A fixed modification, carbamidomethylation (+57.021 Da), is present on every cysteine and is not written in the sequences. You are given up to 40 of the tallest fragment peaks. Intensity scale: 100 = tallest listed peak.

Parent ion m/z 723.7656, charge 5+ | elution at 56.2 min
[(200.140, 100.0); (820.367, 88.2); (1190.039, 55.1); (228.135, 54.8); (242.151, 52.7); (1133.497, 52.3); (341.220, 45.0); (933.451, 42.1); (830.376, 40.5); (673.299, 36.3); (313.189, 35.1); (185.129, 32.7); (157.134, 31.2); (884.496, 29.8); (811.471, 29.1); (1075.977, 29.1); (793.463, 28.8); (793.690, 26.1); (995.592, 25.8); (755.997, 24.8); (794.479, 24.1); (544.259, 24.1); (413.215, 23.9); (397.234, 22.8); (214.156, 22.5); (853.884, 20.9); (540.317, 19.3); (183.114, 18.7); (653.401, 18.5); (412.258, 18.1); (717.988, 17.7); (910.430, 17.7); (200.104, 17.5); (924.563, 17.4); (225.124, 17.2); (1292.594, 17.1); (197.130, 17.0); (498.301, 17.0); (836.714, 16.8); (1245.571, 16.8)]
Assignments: 200.140 -> a2; 820.367 -> y6; 1190.039 -> y20^2; 228.135 -> b2; 242.151 -> internal-QI; 1133.497 -> y19^2; 341.220 -> b3; 933.451 -> y7; 673.299 -> y5; 313.189 -> internal-LAQ; 185.129 -> internal-LA; 157.134 -> internal-LA-CO; 811.471 -> b8; 1075.977 -> y18^2; 793.463 -> b8-H2O; 793.690 -> y20^3; 995.592 -> b10; 755.997 -> y19^3; 544.259 -> y4; 413.215 -> y3; 214.156 -> internal-QI-CO; 853.884 -> y14^2; 540.317 -> b5; 653.401 -> b6; 412.258 -> b4; 910.430 -> y15^2; 200.104 -> internal-AQ; 924.563 -> b9; 1292.594 -> y11
Possible sequences:
  NLLAQISALALQLDSEDLHNYSGSQLFEMHEK - 0.99
Molecular formula: C158H248N42O53S
Share of listed intensity explained: 81%
Bond coverage: 19 of 31
Source protein: Telomere-associated protein RIF1 (RIF1, Q5UIP0)
Position in protein: 2416-2447
Species: Homo sapiens
Neutral mass: 3613.792 Da
Residues the ladder does not order: N1-L2, S7-A8, L11-Q12, S15-D17, H19-Y21, S22-Q25, H30-K32

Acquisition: Source organism: Homo sapiens. The protease used was trypsin. Fragmentation method: HCD.